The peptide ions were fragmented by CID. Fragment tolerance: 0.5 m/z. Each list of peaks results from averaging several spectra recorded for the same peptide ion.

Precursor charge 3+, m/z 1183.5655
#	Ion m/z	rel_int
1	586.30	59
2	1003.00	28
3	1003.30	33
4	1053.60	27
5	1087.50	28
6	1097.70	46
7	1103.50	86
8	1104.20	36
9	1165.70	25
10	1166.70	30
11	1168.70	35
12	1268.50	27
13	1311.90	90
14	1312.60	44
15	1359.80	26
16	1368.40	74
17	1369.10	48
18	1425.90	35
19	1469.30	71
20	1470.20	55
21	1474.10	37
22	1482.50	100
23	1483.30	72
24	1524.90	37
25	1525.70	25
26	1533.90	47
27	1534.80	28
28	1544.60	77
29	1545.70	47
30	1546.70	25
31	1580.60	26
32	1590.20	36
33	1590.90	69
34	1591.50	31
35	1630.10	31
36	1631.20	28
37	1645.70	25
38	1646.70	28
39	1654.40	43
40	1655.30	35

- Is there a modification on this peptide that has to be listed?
  Yes, namely carbamidomethylation on C15, carbamidomethylation on C19 and carbamidomethylation on C23.

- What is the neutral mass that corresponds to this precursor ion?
  Computed: 3547.675 Da. Method: (m/z − 1.00728) × 3.

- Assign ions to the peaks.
  586.30 [y6+], 1003.30 [b17++], 1053.60 [y18++], 1087.50 [y10+], 1103.50 [y29+++], 1168.70 [y20++], 1268.50 [y22++], 1311.90 [y23++], 1359.80 [b23-H2O++ or y24-NH3++], 1368.40 [y24++], 1369.10 [b23++], 1425.90 [y25++ or b24++], 1469.30 [y26++], 1482.50 [b25++], 1533.90 [y27++], 1544.60 [y14+], 1545.70 [y14+ isotope], 1580.60 [b27++], 1590.20 [y28++], 1630.10 [b28++], 1645.70 [y15+], 1646.70 [y15+ isotope], 1654.40 [y29++]

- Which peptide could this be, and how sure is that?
  IQKLESDISAQTEYC[+57.0215]HTPC[+57.0215]TVNC[+57.0215]NIPVVSGK
Confidence in the match: 99%
Other candidates: -